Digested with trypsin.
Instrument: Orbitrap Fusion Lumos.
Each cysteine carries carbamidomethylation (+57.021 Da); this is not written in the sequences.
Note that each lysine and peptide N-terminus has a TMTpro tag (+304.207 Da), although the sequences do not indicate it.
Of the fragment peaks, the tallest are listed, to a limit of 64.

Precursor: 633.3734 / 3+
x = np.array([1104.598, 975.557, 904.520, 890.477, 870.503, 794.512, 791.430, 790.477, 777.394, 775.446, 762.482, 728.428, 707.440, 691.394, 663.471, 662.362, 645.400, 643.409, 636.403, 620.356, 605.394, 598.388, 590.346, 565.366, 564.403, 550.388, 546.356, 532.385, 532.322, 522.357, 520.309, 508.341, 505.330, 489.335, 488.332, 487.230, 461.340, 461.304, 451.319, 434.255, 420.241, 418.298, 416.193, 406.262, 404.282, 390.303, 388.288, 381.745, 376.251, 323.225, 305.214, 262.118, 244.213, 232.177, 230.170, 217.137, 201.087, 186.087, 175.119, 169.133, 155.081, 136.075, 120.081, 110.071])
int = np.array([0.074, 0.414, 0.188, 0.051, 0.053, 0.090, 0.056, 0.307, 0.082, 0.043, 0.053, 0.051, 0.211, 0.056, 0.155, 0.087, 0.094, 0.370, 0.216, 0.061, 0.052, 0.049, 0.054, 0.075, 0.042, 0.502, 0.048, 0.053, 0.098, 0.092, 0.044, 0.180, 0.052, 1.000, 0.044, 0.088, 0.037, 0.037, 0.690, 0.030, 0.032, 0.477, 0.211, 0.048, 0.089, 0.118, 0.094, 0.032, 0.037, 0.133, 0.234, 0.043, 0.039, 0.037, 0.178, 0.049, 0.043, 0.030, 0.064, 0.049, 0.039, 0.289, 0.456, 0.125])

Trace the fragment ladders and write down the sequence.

The precursor m/z of 633.3734 at charge 3+ translates to a neutral mass of 1897.098 Da.

Take water plus a proton (19.018) as the start and read the y series from the C-terminus:
y1 451.319: +432.301 = K(+304.21)
y2 550.388: +99.069 = V
y3 663.471: +113.083 = L/I
y4 794.512: +131.041 = M
Remaining mass between the last y ion and MH+: 1103.59 = unidentified residues

The b ions, taken from the N-terminus, build up from a proton (1.007):
b1 418.298: +417.291 = L/I with the terminal +304.21
b2 489.335: +71.037 = A
b4 643.409: +154.074 = tentatively G + P, order unknown
b5 790.477: +147.068 = F
b6 904.520: +114.043 = N
b7 975.557: +71.037 = A
b8 1104.598: +129.041 = E

Together the steps give LA[154.074]FNAEMLVK, with each open stretch written as its mass. Each L may be isoleucine.

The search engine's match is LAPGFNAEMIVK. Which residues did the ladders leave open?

The gap of 154.074 is PG, calculated 154.074.
Its calculated mass is 1897.099 Da, and the precursor gives 1897.098.

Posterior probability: 0.99
Annotated peaks: 120.081 -> immonium F, 155.081 -> internal-PG, 186.087 -> internal-NA, 201.087 -> internal-AE, 262.118 -> internal-FN, 305.214 -> whole tag, 390.303 -> a1, 416.193 -> internal-PGFN, 418.298 -> b1, 451.319 -> y1, 461.340 -> a2, 487.230 -> internal-PGFNA, 489.335 -> b2, 550.388 -> y2, 643.409 -> b4, 663.471 -> y3, 762.482 -> a5, 790.477 -> b5, 794.512 -> y4, 904.520 -> b6, 975.557 -> b7, 1104.598 -> b8